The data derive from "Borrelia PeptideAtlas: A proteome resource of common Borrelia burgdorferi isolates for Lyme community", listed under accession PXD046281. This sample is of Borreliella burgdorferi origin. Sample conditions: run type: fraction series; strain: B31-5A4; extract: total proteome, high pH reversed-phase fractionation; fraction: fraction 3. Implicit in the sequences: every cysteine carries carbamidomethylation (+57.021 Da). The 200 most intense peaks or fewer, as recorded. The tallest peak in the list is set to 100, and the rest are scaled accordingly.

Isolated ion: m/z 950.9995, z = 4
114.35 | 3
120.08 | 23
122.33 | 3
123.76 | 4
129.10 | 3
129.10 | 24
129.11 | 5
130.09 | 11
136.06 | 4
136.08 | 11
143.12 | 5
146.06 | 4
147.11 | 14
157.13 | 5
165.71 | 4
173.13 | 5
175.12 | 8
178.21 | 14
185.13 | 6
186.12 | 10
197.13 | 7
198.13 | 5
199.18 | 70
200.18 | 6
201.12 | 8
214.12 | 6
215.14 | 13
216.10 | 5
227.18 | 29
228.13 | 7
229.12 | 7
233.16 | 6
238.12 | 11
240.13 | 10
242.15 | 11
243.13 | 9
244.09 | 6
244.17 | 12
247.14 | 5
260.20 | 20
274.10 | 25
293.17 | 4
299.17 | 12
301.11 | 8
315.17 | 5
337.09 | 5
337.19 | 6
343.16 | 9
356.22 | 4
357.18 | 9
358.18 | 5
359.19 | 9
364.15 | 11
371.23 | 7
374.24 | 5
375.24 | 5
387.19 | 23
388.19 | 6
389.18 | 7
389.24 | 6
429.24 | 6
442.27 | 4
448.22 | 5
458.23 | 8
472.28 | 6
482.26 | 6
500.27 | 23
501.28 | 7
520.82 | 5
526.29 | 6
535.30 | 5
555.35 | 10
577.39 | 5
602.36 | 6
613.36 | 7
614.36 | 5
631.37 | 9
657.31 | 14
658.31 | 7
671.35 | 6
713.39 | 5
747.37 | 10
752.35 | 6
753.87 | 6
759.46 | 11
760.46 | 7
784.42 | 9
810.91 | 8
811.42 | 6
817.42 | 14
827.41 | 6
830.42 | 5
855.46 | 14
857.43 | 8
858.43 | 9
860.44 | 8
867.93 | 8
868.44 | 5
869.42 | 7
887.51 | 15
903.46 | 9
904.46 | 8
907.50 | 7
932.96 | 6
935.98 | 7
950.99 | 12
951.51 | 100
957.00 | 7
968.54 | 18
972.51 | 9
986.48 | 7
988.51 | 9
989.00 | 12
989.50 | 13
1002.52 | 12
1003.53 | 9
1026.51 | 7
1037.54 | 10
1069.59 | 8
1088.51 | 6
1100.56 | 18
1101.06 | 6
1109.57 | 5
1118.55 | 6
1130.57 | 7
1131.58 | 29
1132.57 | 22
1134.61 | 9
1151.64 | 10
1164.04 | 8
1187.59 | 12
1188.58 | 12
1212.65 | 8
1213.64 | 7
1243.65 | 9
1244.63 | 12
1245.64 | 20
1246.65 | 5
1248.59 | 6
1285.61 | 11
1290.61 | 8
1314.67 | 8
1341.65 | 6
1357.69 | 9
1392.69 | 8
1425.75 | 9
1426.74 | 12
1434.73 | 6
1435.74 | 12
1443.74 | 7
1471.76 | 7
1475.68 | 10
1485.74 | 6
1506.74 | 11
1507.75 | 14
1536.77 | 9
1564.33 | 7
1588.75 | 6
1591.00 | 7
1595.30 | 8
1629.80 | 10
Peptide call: unknown
Neutral mass: 3799.969 Da